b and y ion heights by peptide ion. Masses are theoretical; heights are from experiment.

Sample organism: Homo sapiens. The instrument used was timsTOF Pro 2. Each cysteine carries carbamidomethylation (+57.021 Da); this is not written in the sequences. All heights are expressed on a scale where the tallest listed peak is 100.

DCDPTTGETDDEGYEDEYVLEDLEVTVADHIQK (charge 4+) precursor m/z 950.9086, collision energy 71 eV
[1929.6450, 13] [b17+] [1800.6024, 6] [b16+] [1708.9116, 24] [y15+] [1609.8431, 28] [y14+] [1556.5330, 13] [b14+]
[1496.7592, 6] [y13+] [1393.4696, 49] [b13+] [1367.7166, 33] [y12+] [1336.4481, 26] [b12+] [1297.6108, 43] [y22++]
[1252.6896, 48] [y11+] [1233.0896, 37] [y21++] [1207.4055, 23] [b11+] [1204.5789, 49] [y20++] [1139.6055, 23] [y10+]
[1123.0471, 6] [y19++] [1092.3787, 34] [b10+] [1058.5259, 37] [y18++] [1010.5629, 84] [y9+] [1001.0124, 41] [y17++]
[977.3517, 6] [b9+] [936.4911, 47] [y16++] [911.4945, 18] [y8+] [876.3040, 62] [b8+] [854.9594, 54] [y15++]
[810.4468, 53] [y7+] [805.4252, 29] [y14++] [748.8832, 48] [y13++] [747.2614, 64] [b7+] [711.3784, 34] [y6+]
[690.2399, 34] [b6+] [684.3619, 59] [y12++] [640.3413, 34] [y5+] [589.1923, 53] [b5+] [570.3064, 39] [y10++]
[525.3143, 58] [y4+] [488.1446, 20] [b4+] [391.0918, 60] [b3+] [388.2554, 52] [y3+] [276.0649, 100] [b2+]
[275.1714, 56] [y2+]

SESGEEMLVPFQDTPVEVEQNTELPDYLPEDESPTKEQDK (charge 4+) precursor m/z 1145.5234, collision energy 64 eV
[1890.8604, 31] [y16+] [1875.8317, 5] [b17+] [1809.3363, 39] [y31++] [1760.8099, 27] [y30++] [1746.7891, 23] [b16+]
[1678.7806, 7] [y14+] [1623.2465, 14] [y28++] [1565.7329, 23] [y27++] [1550.6680, 14] [b14+] [1515.7173, 33] [y13+]
[1515.2091, 44] [y26++] [1466.6827, 29] [y25++] [1449.6202, 13] [b13+] [1417.1486, 53] [y24++] [1402.6333, 44] [y12+]
[1352.6272, 40] [y23++] [1334.5933, 27] [b12+] [1303.0930, 15] [y22++] [1238.5718, 42] [y21++] [1206.5347, 44] [b11+]
[1176.5378, 40] [y10+] [1174.5425, 62] [y20++] [1117.5210, 28] [y19++] [1066.9972, 18] [y18++] [1061.5110, 40] [y9+]
[1002.4758, 45] [y17++] [962.4135, 100] [b9+] [945.9338, 38] [y16++] [932.4683, 46] [y8+] [897.4074, 26] [y15++]
[863.3452, 83] [b8+] [845.4363, 29] [y7+] [839.8940, 41] [y14++] [758.3623, 45] [y13++] [750.2610, 49] [b7+]
[748.3835, 40] [y6+] [701.8203, 58] [y12++] [653.2939, 80] [y11++] [647.3359, 35] [y5+] [619.2206, 31] [b6+]
[519.2409, 77] [y4+] [490.1780, 41] [b5+] [390.1983, 38] [y3+] [361.1354, 37] [b4+] [304.1139, 29] [b3+]
[262.1397, 38] [y2+] [217.0819, 56] [b2+]

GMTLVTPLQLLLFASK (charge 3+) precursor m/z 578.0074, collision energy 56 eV
[791.5026, 33] [y7+] [678.4185, 85] [y6+] [603.3171, 18] [b6+] [565.3344, 67] [y5+] [452.2504, 73] [y4+]
[305.1819, 100] [y3+] [290.1169, 67] [b3+]

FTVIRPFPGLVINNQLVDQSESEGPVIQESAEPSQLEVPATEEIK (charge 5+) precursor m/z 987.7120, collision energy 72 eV
[1440.7581, 29] [y13+] [1340.8090, 29] [b12+] [1227.7249, 90] [b11+] [1128.6146, 53] [y10+] [886.4880, 91] [y8+]
[848.9803, 100] [b15++] [787.4196, 69] [y7+] [720.8827, 96] [y13++] [619.3297, 76] [y5+] [617.3770, 47] [b5+]
[518.2820, 63] [y4+] [461.2758, 29] [b4+]

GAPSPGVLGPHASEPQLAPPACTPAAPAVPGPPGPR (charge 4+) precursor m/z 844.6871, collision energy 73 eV
[1183.6582, 42] [y13+] [1086.6055, 44] [y12+] [1041.5476, 47] [b12+] [1015.5684, 49] [y11+] [947.5038, 70] [y20++]
[944.5312, 52] [y10+] [855.4432, 51] [y18++] [847.4785, 10] [y9+] [741.8704, 50] [b16++] [679.3774, 50] [b8+]
[677.3729, 100] [y7+] [629.3148, 67] [b14++] [566.2933, 31] [b7+] [523.2987, 34] [y5+] [467.2249, 31] [b6+]
[329.1932, 24] [y3+] [262.1530, 87] [y5++]

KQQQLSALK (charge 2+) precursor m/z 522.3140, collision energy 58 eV
[915.5258, 30] [y8+] [787.4672, 22] [y7+] [784.4312, 36] [b7+] [713.3940, 38] [b6+] [659.4086, 51] [y6+]
[626.3621, 54] [b5+] [531.3501, 43] [y5+] [513.2780, 20] [b4+] [418.2660, 47] [y4+] [385.2194, 41] [b3+]
[331.2340, 48] [y3+] [260.1969, 100] [y2+] [257.1608, 46] [b2+]

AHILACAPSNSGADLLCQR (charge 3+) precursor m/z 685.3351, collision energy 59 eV
[1388.6587, 6] [y13+] [1317.6216, 5] [y12+] [1220.5688, 8] [y11+] [1133.5367, 8] [y10+] [1122.5360, 7] [b11+]
[1035.5040, 5] [b10+] [1019.4938, 13] [y9+] [932.4619, 24] [y8+] [923.4509, 2] [y17++] [876.4138, 2] [b17++]
[875.4404, 8] [y7+] [834.4291, 6] [b8+] [804.4033, 45] [y6+] [796.3985, 8] [b16++] [737.3763, 45] [b7+]
[689.3763, 25] [y5+] [666.3392, 15] [b6+] [659.3145, 24] [y12++] [576.2922, 33] [y4+] [561.7717, 9] [b11++]
[506.3085, 11] [b5+] [463.2082, 43] [y3+] [435.2714, 15] [b4+] [322.1874, 66] [b3+] [303.1775, 15] [y2+]
[209.1033, 100] [b2+] [175.1190, 15] [y1+]

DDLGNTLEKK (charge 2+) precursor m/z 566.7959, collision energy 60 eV
[902.5306, 26] [y8+] [789.4465, 100] [y7+] [732.4250, 18] [y6+] [618.3821, 50] [y5+] [517.3344, 33] [y4+]
[404.2504, 40] [y3+] [401.1667, 54] [b4+] [275.2078, 60] [y2+] [231.0612, 46] [b2+]

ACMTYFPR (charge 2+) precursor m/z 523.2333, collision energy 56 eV
[974.4223, 24] [y7+] [814.3916, 100] [y6+] [683.3511, 48] [y5+] [582.3035, 64] [y4+] [419.2401, 61] [y3+]
[363.1155, 54] [b3+] [272.1717, 86] [y2+] [232.0750, 37] [b2+] [175.1190, 67] [y1+]

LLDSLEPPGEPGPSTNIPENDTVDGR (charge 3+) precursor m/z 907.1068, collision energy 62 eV
[1717.8643, 1] [b17+] [1668.7823, 7] [y16+] [1604.7803, 1] [b16+] [1571.7296, 3] [y15+] [1514.7081, 5] [y14+]
[1490.7373, 7] [b15+] [1417.6554, 7] [y13+] [1389.6897, 3] [b14+] [1330.6233, 7] [y12+] [1247.0724, 8] [y24++]
[1229.5757, 5] [y11+] [1205.6049, 6] [b12+] [1115.5327, 11] [y10+] [1089.5009, 9] [y21++] [1051.5306, 14] [b10+]
[1024.9796, 18] [y20++] [1002.4487, 100] [y9+] [976.4532, 11] [y19++] [922.4880, 7] [b9+] [905.3959, 19] [y8+]
[899.4161, 7] [y17++] [865.4666, 6] [b8+] [834.8948, 42] [y16++] [786.3685, 8] [y15++] [776.3533, 16] [y7+]
[768.4138, 9] [b7+] [757.8577, 12] [y14++] [709.3313, 6] [y13++] [671.3610, 34] [b6+] [662.3104, 6] [y6+]
[558.2700, 12] [y10++] [547.2834, 40] [y5+] [542.3184, 9] [b5+] [501.7280, 36] [y9++] [446.2358, 9] [y4+]
[429.2344, 13] [b4+] [347.1674, 22] [y3+] [342.2024, 14] [b3+] [232.1404, 17] [y2+] [227.1754, 16] [b2+]

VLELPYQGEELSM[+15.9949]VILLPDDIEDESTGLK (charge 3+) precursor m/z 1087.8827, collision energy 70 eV
[1944.0398, 4] [b17+] [1830.9558, 22] [b16+] [1717.8717, 12] [b15+] [1657.8530, 22] [y15+] [1604.7876, 5] [b14+]
[1544.7690, 54] [y14+] [1505.7192, 18] [b13+] [1431.6849, 29] [y13+] [1358.6838, 5] [b12+] [1318.6008, 94] [y12+]
[1271.6519, 35] [b11+] [1221.5481, 20] [y11+] [1158.5677, 12] [b10+] [1106.5211, 29] [y10+] [1029.5251, 25] [b9+]
[991.4942, 10] [y9+] [952.4821, 33] [y17++] [900.4825, 12] [b8+] [878.4102, 43] [y8+] [843.4611, 30] [b7+]
[829.4302, 22] [y15++] [772.8881, 31] [y14++] [749.3676, 12] [y7+] [716.3461, 29] [y13++] [715.4025, 26] [b6+]
[659.8041, 100] [y12++] [634.3406, 32] [y6+] [611.2777, 5] [y11++] [553.7642, 33] [y10++] [552.3392, 32] [b5+]
[505.2980, 44] [y5+] [455.2864, 60] [b4+] [418.2660, 53] [y4+] [342.2024, 52] [b3+] [317.2183, 58] [y3+]
[213.1598, 30] [b2+]

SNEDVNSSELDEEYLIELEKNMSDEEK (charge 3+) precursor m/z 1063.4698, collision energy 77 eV
[1494.1636, 13] [y25++] [1464.6886, 71] [y12+] [1351.6046, 56] [y11+] [1222.5620, 91] [y10+] [1222.0570, 45] [y20++]
[1178.5410, 41] [y19++] [1114.0198, 57] [y18++] [1109.4779, 34] [y9+] [1057.4778, 43] [y17++] [659.2631, 38] [b6+]
[607.2570, 34] [y5+] [545.2202, 24] [b5+] [446.1518, 59] [b4+] [331.1248, 100] [b3+]